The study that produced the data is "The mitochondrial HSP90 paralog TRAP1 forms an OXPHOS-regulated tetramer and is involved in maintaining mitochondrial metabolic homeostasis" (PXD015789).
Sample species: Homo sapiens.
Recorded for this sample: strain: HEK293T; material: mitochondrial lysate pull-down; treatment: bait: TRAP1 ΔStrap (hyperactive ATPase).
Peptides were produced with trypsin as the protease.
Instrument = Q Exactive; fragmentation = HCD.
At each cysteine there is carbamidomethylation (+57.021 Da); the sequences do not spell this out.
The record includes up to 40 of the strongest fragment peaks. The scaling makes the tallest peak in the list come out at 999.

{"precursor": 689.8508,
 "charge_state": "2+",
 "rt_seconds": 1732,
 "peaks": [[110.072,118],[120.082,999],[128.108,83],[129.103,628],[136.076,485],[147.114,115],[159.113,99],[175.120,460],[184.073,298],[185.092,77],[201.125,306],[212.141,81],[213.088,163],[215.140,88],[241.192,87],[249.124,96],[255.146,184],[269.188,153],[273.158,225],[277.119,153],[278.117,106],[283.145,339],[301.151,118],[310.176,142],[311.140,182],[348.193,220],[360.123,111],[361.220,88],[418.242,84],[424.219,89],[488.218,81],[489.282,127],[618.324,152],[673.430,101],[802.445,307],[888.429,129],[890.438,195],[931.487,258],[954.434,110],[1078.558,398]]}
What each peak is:
y1+	175.120
y4+	418.242
y5+	489.282
y6+	618.324
y8+	802.445
y9+	931.487
y10+	1078.558
b4+	301.151
b9+	890.438
b3-H2O+	184.073
b4-H2O+	283.145
a4+	273.158
int FE-CO	249.124
int FE	277.119
F immonium	120.082
First choice: GSGVFEIAEASGVR (prob. 99%)
Modified residues: none | Theoretical neutral mass: 1377.6888 Da | Error: -1.3 ppm | Matched intensity: 51% | Protein: Heat shock protein 75 kDa, mitochondrial (TRAP1, Q12931) | Location: 235-248 | Species: Homo sapiens | Neutral mass: 1377.687 Da | Specificity: one end was not made by the enzyme